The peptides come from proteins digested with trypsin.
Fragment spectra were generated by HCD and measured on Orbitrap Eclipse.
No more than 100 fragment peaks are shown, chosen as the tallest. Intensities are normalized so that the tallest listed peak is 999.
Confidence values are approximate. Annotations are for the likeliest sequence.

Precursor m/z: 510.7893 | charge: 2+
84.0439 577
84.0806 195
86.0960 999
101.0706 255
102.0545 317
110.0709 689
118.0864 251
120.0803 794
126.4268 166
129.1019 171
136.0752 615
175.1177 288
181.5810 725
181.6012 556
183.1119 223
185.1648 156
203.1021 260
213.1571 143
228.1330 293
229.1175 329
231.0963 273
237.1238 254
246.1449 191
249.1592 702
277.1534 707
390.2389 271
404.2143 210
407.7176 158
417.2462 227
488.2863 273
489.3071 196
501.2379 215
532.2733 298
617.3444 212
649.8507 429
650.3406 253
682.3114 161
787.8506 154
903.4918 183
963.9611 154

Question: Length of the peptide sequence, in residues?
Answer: 9 residues long.

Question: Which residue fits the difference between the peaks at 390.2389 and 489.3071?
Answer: Observed difference: 99.0682. Matching residue: valine (V). Residue mass: 99.0684.

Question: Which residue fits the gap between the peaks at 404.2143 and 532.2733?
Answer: gap=128.0590; residue=glutamine (Q); residue mass=128.0586

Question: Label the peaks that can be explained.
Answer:
Imm-Q-NH3 84.0439
Imm-L/I 86.0960
Imm-Q 101.0706
y1+ 118.0864
Imm-Y 136.0752
y2-H2O+ 228.1330
y2-NH3+ 229.1175
y2+ 246.1449
a2+ 249.1592
b2+ 277.1534
b3+ 390.2389
y4+ 404.2143
b4+ 489.3071
y5+ 532.2733
b8+ 903.4918

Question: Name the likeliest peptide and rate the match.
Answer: {"LYLVQGTQV": "almost certain, 99%"}

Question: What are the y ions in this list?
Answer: y1, y2, y4 and y5.

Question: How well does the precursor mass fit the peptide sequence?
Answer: Since the calculated m/z is 510.7898, the error works out to -1.1 ppm.